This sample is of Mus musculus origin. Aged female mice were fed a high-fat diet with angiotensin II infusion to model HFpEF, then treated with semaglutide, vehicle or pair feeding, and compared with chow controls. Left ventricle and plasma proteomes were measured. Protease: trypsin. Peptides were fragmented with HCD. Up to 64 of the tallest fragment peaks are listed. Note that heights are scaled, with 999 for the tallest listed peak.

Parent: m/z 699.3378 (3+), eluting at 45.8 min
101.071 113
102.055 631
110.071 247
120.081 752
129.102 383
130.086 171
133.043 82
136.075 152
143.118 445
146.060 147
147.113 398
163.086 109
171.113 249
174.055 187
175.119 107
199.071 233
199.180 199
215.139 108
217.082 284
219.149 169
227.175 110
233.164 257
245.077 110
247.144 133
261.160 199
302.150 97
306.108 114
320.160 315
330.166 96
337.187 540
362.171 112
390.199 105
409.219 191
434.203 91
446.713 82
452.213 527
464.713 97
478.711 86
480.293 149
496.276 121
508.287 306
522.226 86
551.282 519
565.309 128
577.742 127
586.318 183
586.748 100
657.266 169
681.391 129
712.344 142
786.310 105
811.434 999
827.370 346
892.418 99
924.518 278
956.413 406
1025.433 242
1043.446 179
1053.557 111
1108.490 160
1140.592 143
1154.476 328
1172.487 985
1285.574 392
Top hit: AVTHVGM[+15.9949]DESEIIFVDW[+3.9949]K
Conf.: high, 90%
PTMs: oxidation on M7 and oxidation to kynurenine on W17
Molecular formula: C93H142N22O31S
Monoisotopic mass: 2094.9932 Da
Error: -0.8 ppm
Intensity explained: 86%
Bonds covered: 14 of 17
Residues whose order the peaks leave open: A1-V2, T3-H4, I13-F14
Annotation: 811.434 is y6; 1172.487 is b11; 120.081 is immonium F; 102.055 is immonium E; 337.187 is y2; 452.213 is y3; 551.282 is y4; 143.118 is a2; 956.413 is b9; 147.113 is y1; 1285.574 is b12; 129.102 is y1-H2O; 827.370 is b8; 1154.476 is b11-H2O; 320.160 is y2-NH3; 508.287 is b5; 217.082 is int(ES); 924.518 is y7; 233.164 is int(IF-CO); 171.113 is b2; 110.071 is immonium H; 1025.433 is b10-H2O; 199.071 is int(ES-H2O); 261.160 is int(IF); 199.180 is int(II-CO); 409.219 is b4; 1043.446 is b10; 130.086 is y1-NH3; 219.149 is int(FV-CO); 1108.490 is b11-CH4SO; 480.293 is a5; 1140.592 is y9; 712.344 is b7; 247.144 is int(FV); 565.309 is b6; 577.742 is b11-H2O 2+; 306.108 is int(DW[+3.9949]); 362.171 is int(FVD); 1053.557 is y8; 245.077 is int(DE); 227.175 is int(II); 586.748 is b11 2+; 892.418 is b9-CH4SO; 330.166 is int(SEI); 434.203 is y3-H2O; 522.226 is b10 2+; 478.711 is b9 2+